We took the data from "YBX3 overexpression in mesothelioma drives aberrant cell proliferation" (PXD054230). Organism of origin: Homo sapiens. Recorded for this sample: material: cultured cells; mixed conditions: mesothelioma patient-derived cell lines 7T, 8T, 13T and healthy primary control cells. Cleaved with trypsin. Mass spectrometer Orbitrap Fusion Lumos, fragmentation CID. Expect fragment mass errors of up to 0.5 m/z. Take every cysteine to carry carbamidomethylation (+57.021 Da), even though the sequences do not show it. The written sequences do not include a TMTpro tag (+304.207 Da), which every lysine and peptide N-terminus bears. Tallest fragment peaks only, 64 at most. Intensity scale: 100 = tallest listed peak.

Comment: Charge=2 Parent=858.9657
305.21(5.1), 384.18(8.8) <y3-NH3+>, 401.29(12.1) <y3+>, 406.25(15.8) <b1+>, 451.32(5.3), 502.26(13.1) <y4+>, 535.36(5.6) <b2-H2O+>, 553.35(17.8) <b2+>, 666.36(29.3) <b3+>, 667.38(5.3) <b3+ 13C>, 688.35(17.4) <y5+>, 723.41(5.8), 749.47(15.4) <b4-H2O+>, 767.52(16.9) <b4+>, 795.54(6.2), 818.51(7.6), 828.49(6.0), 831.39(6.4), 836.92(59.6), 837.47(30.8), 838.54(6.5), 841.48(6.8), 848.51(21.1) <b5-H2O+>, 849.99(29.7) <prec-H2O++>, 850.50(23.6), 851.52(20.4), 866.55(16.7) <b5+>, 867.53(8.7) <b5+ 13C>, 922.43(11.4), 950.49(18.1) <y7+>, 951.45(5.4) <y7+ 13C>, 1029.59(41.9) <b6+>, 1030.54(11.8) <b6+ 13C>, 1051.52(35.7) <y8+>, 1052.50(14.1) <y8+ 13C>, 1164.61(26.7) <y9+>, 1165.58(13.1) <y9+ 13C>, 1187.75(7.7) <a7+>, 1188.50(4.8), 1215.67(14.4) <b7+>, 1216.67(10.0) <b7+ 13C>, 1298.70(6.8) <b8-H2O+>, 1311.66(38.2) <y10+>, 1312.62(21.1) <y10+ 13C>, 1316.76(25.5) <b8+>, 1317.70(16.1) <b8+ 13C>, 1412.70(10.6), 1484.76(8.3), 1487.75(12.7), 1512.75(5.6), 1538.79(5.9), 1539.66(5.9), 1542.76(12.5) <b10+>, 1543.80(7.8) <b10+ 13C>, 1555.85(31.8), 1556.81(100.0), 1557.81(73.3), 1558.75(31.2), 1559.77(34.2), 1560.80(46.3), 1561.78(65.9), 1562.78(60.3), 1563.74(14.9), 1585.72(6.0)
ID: TFLTVYWTPER
Confidence: confident, 99%
PTMs: only the fixed ones | Elemental formula: C76[13C]7H122N16[15N]2O21 | Monoisotopic mass: 1715.9207 Da | Error: -2.3 ppm | Explained intensity: 44% | Backbone bonds with an ion: 9 of 10 | From protein: Intercellular adhesion molecule 1 (ICAM1, P05362) | Protein's organism: Homo sapiens